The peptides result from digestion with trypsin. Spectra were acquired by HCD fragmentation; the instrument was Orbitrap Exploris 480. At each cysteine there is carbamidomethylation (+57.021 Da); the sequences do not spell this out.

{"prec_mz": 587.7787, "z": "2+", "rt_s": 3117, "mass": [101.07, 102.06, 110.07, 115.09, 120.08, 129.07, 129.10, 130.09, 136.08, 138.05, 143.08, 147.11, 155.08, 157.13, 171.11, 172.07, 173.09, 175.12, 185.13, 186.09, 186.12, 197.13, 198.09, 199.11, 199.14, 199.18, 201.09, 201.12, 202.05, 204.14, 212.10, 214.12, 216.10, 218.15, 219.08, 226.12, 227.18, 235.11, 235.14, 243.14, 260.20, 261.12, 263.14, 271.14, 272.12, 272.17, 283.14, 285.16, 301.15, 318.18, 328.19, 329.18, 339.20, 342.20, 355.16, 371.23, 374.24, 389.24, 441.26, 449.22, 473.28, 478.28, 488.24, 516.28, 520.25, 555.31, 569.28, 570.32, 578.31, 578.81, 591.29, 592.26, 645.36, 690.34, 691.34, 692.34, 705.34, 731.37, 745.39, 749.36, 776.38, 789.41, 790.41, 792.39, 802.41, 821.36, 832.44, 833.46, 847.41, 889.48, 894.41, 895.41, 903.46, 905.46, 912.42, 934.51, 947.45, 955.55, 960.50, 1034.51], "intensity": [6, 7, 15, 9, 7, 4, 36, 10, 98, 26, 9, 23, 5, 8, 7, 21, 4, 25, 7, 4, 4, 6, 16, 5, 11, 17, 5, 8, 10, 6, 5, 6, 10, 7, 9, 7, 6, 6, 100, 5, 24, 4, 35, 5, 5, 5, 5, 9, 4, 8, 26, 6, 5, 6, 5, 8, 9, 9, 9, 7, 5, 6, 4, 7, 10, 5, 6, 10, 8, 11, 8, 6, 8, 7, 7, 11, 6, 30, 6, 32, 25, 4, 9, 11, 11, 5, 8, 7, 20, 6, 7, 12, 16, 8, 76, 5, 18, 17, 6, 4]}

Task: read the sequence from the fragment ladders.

The precursor, m/z 587.7787 with charge state 2+, has neutral mass 1173.543 Da.

y ions, from the C-terminus, starting at water plus a proton (19.018):
y1 147.11: +128.09 = K
y2 204.14: +57.03 = G
y3 318.18: +114.04 = N
y4 449.22: +131.04 = M
y5 520.25: +71.03 = A
y6 591.29: +71.04 = A
y7 692.34: +101.05 = T
y8 749.36: +57.02 = G
y9 912.42: +163.06 = Y
From: last y ion; to: whole peptide (MH+); difference: 262.13 = a gap (could be V + Y, in either order)

These steps get as far as [262.13 Da]YGTAAMNGK, leaving the gaps open.

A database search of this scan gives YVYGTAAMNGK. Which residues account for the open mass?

The gap of 262.13 is YV, calculated 262.132.
Whole peptide: calculated 1173.549 Da, measured 1173.543.

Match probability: 99%
Fragment annotation: 235.14 is a2 | 136.08 is immonium Y | 912.42 is y9 | 129.10 is y1-H2O | 263.14 is b2 | 749.36 is y8 | 147.11 is y1 | 692.34 is y7 | 130.09 is y1-NH3 | 520.25 is y5 | 318.18 is y3 | 591.29 is y6 | 894.41 is y9-H2O | 449.22 is y4 | 204.14 is y2 | 186.12 is y2-H2O | 301.15 is y3-NH3
Likely interfering peptide: GNVTAPQEVMK (2+), giving 172.07 is b2 | 271.14 is b3 | 731.37 is y6 | 802.41 is y7 | 903.46 is y8